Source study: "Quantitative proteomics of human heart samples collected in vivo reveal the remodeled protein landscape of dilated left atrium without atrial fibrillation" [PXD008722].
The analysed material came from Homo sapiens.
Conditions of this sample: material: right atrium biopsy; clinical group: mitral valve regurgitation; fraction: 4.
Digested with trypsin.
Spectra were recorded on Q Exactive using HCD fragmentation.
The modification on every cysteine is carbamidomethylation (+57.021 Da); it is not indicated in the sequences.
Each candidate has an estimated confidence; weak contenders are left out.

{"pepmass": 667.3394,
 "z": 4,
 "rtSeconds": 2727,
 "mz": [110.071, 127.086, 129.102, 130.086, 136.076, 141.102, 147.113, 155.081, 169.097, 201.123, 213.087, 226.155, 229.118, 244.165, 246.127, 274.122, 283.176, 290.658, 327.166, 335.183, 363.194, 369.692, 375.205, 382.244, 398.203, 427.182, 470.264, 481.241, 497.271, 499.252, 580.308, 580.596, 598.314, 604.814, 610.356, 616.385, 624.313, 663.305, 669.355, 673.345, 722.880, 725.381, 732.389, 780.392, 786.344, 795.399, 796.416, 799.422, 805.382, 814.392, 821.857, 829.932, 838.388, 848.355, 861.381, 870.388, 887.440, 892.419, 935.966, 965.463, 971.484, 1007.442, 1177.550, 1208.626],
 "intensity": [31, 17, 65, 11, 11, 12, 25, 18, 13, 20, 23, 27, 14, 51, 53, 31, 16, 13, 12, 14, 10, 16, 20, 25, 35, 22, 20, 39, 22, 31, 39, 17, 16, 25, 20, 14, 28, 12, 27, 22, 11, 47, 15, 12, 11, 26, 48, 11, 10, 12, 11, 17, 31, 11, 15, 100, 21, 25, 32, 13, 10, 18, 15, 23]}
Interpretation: GPKVDIDAPDVDVHGPDWHLKMPK
Assignment confidence: 99%
Next best: none found
Formula: C120H184N32O35S | Monoisotopic mass: 2665.3323 Da | Precursor error: -1.4 ppm | Intensity explained: 56% | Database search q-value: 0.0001 | From protein: Neuroblast differentiation-associated protein AHNAK (AHNAK, Q09666) | Organism: Homo sapiens | Observed mass: 2665.328 Da | Stretches of unproven order: G1-P2, G15-D17, W18-H19, L20-K21
Peaks accounted for: 110.071 -> immonium H | 127.086 -> a_2 | 129.102 -> y_1-H2O | 130.086 -> y_1-NH3 | 141.102 -> internal-AP-CO | 147.113 -> y_1 | 155.081 -> b_2 | 169.097 -> internal-AP | 201.123 -> internal-DI-CO | 213.087 -> internal-PD | 226.155 -> y_2-H2O | 229.118 -> internal-DI | 244.165 -> y_2 | 283.176 -> b_3 | 363.194 -> b_7^2+ | 375.205 -> y_3 | 382.244 -> b_4 | 427.182 -> internal-PDVD | 470.264 -> y_7^2+ | 497.271 -> b_5 | 604.814 -> y_10^2+ | 610.356 -> b_6 | 616.385 -> y_5 | 624.313 -> y_16^3+ | 663.305 -> internal-PDVDVH | 673.345 -> y_11^2+ | 722.880 -> y_12^2+ | 725.381 -> b_7 | 780.392 -> y_13^2+ | 795.399 -> y_21^3+ | 796.416 -> b_8 | 829.932 -> y_14^2+ | 887.440 -> y_15^2+ | 935.966 -> y_16^2+ | 971.484 -> y_17^2+ | 1208.626 -> y_10